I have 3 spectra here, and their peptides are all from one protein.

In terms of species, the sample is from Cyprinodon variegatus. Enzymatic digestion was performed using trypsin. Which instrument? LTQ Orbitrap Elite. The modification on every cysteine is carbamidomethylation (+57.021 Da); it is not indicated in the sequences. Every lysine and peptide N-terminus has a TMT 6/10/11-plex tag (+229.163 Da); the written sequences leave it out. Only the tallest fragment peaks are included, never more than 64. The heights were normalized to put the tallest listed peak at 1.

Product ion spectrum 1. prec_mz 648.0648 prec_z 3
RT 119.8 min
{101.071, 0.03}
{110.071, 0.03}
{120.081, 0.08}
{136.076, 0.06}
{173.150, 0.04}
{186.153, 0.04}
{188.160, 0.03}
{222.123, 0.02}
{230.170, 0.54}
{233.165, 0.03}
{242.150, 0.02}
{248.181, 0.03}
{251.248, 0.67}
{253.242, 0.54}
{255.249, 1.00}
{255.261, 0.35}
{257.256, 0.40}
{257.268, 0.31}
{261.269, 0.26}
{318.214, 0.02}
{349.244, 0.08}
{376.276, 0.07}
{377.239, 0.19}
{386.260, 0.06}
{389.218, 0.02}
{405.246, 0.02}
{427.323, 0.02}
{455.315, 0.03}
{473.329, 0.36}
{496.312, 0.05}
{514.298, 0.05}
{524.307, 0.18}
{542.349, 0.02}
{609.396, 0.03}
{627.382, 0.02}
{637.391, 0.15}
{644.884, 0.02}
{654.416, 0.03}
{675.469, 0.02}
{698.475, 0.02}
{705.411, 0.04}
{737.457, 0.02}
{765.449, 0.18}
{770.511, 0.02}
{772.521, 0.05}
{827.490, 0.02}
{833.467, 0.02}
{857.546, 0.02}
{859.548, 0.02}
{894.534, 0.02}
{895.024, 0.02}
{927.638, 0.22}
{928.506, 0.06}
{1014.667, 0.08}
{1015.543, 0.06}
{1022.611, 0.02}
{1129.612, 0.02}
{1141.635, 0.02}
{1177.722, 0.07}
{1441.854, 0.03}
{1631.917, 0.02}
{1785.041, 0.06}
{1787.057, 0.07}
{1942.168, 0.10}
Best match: FFLQYSPKPK - 99%
Peak identities: 101.07 -> imm. Q, 120.08 -> imm. F, 136.08 -> imm. Y, 230.17 -> whole tag, 349.24 -> a1, 376.28 -> y1, 377.24 -> b1, 389.22 -> internal-FLQ, 455.32 -> y2-H2O, 473.33 -> y2, 496.31 -> a2, 524.31 -> b2, 542.35 -> internal-SPK, 609.40 -> a3, 637.39 -> b3, 644.88 -> y7-NH3++, 705.41 -> internal-YSPK, 737.46 -> a4, 765.45 -> b4, 927.64 -> y4, 928.51 -> b5, 1014.67 -> y5, 1015.54 -> b6, 1942.17 -> p

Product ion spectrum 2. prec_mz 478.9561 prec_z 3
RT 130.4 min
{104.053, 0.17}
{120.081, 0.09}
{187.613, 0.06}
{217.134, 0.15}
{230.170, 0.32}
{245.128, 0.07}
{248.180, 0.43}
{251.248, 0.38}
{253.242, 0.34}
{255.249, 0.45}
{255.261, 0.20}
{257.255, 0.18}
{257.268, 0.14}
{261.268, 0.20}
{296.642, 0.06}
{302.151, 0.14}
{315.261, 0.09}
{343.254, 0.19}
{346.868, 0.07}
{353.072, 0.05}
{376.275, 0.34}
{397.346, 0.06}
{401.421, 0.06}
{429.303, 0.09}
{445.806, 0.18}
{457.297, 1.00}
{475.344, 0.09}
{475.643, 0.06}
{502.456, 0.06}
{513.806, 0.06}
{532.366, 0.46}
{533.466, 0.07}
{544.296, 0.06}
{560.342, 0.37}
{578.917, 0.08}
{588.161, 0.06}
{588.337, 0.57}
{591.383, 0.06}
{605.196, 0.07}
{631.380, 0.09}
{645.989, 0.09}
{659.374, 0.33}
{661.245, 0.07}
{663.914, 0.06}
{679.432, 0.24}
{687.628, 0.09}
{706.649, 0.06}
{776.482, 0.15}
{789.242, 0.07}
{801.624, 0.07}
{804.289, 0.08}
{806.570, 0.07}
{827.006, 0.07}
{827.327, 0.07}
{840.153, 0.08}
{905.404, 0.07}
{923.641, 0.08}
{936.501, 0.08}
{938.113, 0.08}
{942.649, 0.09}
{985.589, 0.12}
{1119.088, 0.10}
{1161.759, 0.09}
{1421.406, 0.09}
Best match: LNMAPFGVK - 99%
Peak identities: 104.05 -> imm. M, 120.08 -> imm. F, 217.13 -> internal-PF-CO, 230.17 -> whole tag, 245.13 -> internal-PF, 302.15 -> internal-PFG, 315.26 -> a1, 343.25 -> b1, 376.28 -> y1, 429.30 -> a2, 457.30 -> b2, 475.34 -> y2, 532.37 -> y3, 560.34 -> a3, 588.34 -> b3, 631.38 -> a4, 659.37 -> b4, 679.43 -> y4, 776.48 -> y5

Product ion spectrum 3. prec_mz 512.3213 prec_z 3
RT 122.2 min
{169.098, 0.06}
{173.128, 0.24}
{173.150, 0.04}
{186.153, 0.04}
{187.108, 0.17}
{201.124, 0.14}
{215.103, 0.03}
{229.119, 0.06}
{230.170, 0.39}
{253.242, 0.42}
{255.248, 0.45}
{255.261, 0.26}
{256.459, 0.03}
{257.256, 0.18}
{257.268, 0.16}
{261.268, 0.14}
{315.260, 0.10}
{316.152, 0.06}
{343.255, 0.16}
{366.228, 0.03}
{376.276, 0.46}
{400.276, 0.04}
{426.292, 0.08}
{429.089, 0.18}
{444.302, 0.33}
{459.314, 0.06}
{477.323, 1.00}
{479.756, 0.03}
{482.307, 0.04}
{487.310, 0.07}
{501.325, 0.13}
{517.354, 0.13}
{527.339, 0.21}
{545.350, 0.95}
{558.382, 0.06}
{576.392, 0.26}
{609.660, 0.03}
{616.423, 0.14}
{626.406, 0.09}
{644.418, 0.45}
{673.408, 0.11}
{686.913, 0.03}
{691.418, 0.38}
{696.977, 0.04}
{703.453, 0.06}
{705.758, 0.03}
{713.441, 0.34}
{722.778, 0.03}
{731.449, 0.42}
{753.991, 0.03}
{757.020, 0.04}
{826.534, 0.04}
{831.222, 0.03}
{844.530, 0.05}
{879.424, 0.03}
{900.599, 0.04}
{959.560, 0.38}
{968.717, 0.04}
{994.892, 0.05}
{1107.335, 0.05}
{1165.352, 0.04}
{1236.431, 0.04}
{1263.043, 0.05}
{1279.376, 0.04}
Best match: LTTVSLDVTK - 99%
Peak identities: 169.10 -> internal-VS-H2O, 173.13 -> internal-TV-CO, 187.11 -> internal-VS, 201.12 -> internal-TV, 215.10 -> internal-DV, 229.12 -> internal-LD, 230.17 -> whole tag, 315.26 -> a1, 316.15 -> internal-SLD, 343.26 -> b1, 376.28 -> y1, 426.29 -> b2-H2O, 444.30 -> b2, 459.31 -> y2-H2O, 477.32 -> y2, 517.35 -> a3, 527.34 -> b3-H2O, 545.35 -> b3, 558.38 -> y3-H2O, 576.39 -> y3, 616.42 -> a4, 626.41 -> b4-H2O, 644.42 -> b4, 673.41 -> y4-H2O, 691.42 -> y4, 703.45 -> a5, 713.44 -> b5-H2O, 731.45 -> b5, 844.53 -> b6, 959.56 -> b7

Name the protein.
Dehydrogenase/reductase (SDR family) member 9 (A0A3Q2DN16).

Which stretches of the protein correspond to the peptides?
LTTVSLDVTK (78-87), LNMAPFGVK (193-201), FFLQYSPKPK (307-316).

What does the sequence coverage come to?
That is 29 of 320 residues, so 9%.